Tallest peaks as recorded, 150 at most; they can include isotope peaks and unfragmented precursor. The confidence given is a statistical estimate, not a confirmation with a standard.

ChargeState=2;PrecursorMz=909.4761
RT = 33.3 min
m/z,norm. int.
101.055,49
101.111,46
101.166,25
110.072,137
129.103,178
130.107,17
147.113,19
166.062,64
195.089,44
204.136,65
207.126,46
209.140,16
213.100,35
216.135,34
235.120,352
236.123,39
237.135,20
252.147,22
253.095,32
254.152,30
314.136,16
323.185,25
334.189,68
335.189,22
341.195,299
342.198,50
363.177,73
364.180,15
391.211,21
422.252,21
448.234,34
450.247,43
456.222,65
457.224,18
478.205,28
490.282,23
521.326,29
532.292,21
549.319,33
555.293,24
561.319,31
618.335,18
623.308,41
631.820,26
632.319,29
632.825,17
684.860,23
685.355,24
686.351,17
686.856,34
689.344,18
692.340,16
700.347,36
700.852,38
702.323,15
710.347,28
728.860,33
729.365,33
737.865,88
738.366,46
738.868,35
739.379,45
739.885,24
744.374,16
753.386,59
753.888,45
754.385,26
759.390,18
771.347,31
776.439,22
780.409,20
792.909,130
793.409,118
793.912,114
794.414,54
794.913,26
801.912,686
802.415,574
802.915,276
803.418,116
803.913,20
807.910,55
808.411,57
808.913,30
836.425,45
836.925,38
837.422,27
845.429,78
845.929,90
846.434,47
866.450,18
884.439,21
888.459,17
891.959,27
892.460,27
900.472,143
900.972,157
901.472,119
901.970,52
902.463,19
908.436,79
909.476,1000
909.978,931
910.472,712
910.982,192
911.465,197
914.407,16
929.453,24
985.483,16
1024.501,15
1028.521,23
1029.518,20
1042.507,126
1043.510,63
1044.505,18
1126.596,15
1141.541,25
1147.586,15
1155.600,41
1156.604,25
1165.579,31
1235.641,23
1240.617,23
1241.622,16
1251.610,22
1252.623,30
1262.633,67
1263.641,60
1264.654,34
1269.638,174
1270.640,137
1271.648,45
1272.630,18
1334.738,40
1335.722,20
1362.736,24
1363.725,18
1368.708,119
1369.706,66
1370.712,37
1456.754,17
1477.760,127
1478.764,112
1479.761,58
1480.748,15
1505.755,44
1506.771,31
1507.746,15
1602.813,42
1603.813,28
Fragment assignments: none
Best hit: no confident match
Neutral mass: 1816.938 Da

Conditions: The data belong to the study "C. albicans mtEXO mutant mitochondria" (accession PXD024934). The sample was sourced from Candida albicans. Recorded for this sample: material: isolated mitochondria; extract: FASP trypsin digest. Cleaved with trypsin. Spectra were recorded on LTQ Orbitrap Elite using HCD fragmentation.